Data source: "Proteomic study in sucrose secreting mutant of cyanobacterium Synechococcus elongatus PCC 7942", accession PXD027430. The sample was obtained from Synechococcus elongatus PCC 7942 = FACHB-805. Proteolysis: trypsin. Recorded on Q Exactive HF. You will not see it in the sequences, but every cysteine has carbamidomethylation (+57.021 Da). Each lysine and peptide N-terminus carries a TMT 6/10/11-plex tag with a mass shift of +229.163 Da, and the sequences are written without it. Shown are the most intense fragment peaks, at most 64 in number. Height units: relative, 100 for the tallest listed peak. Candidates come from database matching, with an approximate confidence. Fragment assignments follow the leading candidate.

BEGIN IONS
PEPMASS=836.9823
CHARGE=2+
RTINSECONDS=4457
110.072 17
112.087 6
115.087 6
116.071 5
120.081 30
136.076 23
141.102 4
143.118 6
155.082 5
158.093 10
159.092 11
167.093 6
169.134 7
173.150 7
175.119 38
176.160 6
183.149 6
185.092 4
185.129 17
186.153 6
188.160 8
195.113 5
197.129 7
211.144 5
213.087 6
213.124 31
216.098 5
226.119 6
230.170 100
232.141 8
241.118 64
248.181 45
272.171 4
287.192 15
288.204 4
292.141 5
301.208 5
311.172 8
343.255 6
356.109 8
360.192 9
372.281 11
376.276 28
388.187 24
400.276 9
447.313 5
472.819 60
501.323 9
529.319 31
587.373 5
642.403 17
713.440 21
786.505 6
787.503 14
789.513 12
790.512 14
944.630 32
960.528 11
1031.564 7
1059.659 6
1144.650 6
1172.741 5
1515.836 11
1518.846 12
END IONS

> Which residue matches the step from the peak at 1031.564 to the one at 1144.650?
Observed 113.086, residue mass 113.084, matched to leucine or isoleucine (L/I).

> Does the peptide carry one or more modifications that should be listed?
Nope.

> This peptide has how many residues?
The peptide has 14 residues.

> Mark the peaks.
175.119 y1
288.204 y2
960.528 y9
1031.564 y10
1144.650 y11
287.192 b1
400.276 b2
529.319 b3
642.403 b4
713.440 b5
158.093 y1-NH3
372.281 a2
501.323 a3
216.098 int GGT
311.172 int PVN
112.087 immonium R-NH3
120.081 immonium F
230.170 intact tag

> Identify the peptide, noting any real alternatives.
GLELAPVNFGGTLR
P(correct): 99%

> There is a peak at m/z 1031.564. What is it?
Assignment for m/z 1031.564: y10, i.e. the last 10 residues (APVNFGGTLR), charge 1+.